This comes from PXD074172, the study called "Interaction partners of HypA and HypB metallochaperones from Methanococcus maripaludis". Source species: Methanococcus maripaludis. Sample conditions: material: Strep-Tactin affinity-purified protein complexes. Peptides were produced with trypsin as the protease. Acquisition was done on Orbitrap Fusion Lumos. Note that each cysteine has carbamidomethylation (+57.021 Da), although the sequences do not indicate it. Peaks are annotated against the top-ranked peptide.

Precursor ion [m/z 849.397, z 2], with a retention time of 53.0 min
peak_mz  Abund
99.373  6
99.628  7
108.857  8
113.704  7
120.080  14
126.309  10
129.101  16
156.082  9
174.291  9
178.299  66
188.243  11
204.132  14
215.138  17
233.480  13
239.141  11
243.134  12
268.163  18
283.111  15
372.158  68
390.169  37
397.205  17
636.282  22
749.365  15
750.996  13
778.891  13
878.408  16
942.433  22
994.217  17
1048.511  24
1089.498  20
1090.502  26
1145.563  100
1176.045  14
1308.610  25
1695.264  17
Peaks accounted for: 204.132: y2, 636.282: y6, 749.365: y7, 878.408: y8, 1048.511: y10, 1145.563: y11, 243.134: b2, 390.169: b3, 129.101: y1-H2O, 372.158: b3-H2O, 215.138: a2, 268.163: int PGI, 397.205: int PGIE
Rank 1: ELM[+15.9949]YPGIEISTEDGK
Confidence: 99%
Next best: -
PTMs: oxidation on M3
Chemical formula: C73H116N16O28S
Theoretical neutral mass: 1696.7866 Da
Bond coverage: 8 of 14
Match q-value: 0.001
Protein: Large ribosomal subunit protein uL6 (rpl6, Q6LXD7)
Location: 38-52
Species: Methanococcus maripaludis
Observed mass: 1696.779 Da